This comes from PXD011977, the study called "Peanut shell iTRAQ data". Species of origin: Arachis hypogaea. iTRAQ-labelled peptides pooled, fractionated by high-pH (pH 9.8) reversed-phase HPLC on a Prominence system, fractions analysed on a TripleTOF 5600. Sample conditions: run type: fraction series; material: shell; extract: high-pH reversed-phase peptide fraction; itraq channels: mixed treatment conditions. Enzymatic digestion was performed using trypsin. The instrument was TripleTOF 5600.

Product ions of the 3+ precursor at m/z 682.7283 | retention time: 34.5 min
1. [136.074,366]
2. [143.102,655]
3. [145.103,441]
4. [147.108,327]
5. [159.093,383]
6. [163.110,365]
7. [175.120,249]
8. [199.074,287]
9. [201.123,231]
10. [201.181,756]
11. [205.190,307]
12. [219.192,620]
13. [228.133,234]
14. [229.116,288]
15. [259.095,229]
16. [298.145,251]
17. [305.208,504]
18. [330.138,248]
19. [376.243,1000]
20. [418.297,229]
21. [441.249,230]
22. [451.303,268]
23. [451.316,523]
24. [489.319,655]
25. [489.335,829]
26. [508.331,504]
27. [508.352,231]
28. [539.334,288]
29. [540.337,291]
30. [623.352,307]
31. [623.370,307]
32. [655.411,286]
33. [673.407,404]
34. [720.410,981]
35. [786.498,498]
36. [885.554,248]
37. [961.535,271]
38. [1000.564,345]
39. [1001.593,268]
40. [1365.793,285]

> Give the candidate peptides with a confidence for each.
[iTRAQ8plex]-ALPSLVDINVPDGK[iTRAQ8plex] (near certain)

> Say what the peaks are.
376.243: b1
720.410: y4
489.335: b2
451.316: y1
305.208: cleaved tag
508.331: y2
786.498: b5
673.407: b4
623.370: y3
655.411: b4-18
885.554: b6